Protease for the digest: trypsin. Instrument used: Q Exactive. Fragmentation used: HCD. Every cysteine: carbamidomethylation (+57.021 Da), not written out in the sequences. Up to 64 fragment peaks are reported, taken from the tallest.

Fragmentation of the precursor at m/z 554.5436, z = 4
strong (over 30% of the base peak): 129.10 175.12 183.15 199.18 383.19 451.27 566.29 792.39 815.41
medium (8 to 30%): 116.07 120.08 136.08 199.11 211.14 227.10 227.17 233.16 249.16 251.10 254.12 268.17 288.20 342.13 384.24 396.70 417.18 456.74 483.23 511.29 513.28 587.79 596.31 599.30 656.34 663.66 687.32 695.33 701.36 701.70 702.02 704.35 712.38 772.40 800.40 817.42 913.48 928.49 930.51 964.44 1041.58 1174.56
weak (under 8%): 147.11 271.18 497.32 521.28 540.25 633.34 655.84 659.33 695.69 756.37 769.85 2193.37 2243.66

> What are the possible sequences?
IINRPDGFKPLGDPEDYIR 0.99

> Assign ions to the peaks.
120.08,imm. F
136.08,imm. Y
175.12,y1
183.15,internal PL-CO
199.11,internal PE-CO
199.18,a2
211.14,internal PL
227.10,internal PE
227.17,b2
249.16,b4 2+
268.17,internal PLG
271.18,y2-NH3
288.20,y2
342.13,internal DPE
383.19,internal PLGD
384.24,internal INR
396.70,y6 2+
451.27,y3
483.23,internal NRPD
497.32,b4
566.29,y4
587.79,y10 2+
663.66,y17 3+
695.33,y5
701.36,y18 3+
701.70,y18 3+ iso1
712.38,b13 2+
792.39,y6
913.48,b8
964.44,y8
1041.58,b9
1174.56,y10

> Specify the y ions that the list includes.
y1, y2, y3, y4, y5, y6, y8, y10, y17 and y18.